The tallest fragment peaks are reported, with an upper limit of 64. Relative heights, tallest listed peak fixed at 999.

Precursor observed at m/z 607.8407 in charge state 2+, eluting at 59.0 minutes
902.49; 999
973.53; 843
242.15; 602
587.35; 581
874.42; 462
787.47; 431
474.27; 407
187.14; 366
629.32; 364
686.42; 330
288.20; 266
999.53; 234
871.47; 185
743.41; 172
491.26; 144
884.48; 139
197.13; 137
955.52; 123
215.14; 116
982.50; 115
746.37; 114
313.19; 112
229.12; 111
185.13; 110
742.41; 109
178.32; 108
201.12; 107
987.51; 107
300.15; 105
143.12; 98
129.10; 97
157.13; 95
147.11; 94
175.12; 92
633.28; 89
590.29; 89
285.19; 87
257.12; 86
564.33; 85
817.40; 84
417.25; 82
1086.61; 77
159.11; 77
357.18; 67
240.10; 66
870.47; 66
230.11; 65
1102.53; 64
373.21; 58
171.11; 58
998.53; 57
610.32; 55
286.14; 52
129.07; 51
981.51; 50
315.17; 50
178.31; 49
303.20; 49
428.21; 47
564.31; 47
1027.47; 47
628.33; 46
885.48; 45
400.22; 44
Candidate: GALADTVIGNGVK (98%)
Elemental formula: C52H91N15O18
Calculated mass: 1213.6667 Da
Error: +0.2 ppm
Share of listed intensity explained: 57%
Bonds covered: 10 of 12
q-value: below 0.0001
Interpreted peaks: 129.07: b2, 129.10: y1-H2O, 143.12: internal IG-CO, 147.11: y1, 157.13: internal AL-CO, 171.11: internal IG, 185.13: internal AL, 201.12: internal TV, 242.15: b3, 285.19: y3-H2O, 300.15: internal LAD, 303.20: y3, 313.19: b4, 400.22: y4-NH3, 417.25: y4, 428.21: b5, 474.27: y5, 587.35: y6, 610.32: b7-H2O, 628.33: b7, 686.42: y7, 787.47: y8, 884.48: y9-H2O, 902.49: y9, 955.52: y10-H2O, 973.53: y10, 1086.61: y11
Probably mixed in: LDIGALNDEQK [z=2] - 229.12: b2, 633.28: y5, 746.37: y6, 817.40: y7, 874.42: y8, 987.51: y9, 1102.53: y10

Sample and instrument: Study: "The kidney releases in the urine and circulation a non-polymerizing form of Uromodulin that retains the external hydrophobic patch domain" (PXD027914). Recorded for this sample: organism: Homo sapiens; method: Orbitrap Fusion Lumos, trypsin digest, EThcD. Proteins were proteolysed with trypsin. Fragmentation type: HCD.